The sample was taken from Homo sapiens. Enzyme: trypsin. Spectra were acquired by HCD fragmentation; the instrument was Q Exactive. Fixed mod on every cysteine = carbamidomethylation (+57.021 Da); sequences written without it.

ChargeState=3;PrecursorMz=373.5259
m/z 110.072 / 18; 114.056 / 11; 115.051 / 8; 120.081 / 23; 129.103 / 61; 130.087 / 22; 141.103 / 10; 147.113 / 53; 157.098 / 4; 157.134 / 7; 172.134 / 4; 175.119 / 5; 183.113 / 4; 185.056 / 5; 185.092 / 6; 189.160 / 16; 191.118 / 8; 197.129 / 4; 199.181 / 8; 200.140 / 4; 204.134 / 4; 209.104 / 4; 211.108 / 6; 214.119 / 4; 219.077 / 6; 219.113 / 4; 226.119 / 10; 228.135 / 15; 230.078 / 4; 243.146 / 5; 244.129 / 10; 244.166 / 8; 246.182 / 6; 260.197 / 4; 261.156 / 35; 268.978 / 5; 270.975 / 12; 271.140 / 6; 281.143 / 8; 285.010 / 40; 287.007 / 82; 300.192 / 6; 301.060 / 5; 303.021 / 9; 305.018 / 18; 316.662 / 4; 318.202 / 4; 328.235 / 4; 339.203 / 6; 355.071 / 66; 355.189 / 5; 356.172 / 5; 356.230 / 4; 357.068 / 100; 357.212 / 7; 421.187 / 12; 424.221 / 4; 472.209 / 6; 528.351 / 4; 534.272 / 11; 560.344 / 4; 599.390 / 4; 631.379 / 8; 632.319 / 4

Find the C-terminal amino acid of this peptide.
Residue: lysine (K).

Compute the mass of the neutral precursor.
1117.556 Da, found by subtracting 1.00728 from the m/z and multiplying the difference by 3.

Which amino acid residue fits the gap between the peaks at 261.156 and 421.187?
The residue matching the gap of 160.031 is cysteine (C) with carbamidomethylation, residue mass 160.031.

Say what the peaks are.
y1+ +K 147.113, y2+ +N 261.156, y3+ +C 421.187, y4+ +L 534.272, b2+ +DN 230.078, y1-H2O+ 129.103, y1-NH3+ 130.087, y2-H2O+ 243.146, y2-NH3+ 244.129

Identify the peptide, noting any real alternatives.
DNK(gg)ILCNK
ID confidence: firm, 99%

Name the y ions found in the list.
y1, y2, y3 and y4.

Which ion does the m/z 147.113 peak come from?
The m/z 147.113 peak is y1+, meaning the last residue (K), charge 1+.

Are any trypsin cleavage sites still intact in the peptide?
None.

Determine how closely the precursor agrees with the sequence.
The mass error is +0.8 ppm, as the calculated m/z is 373.5256.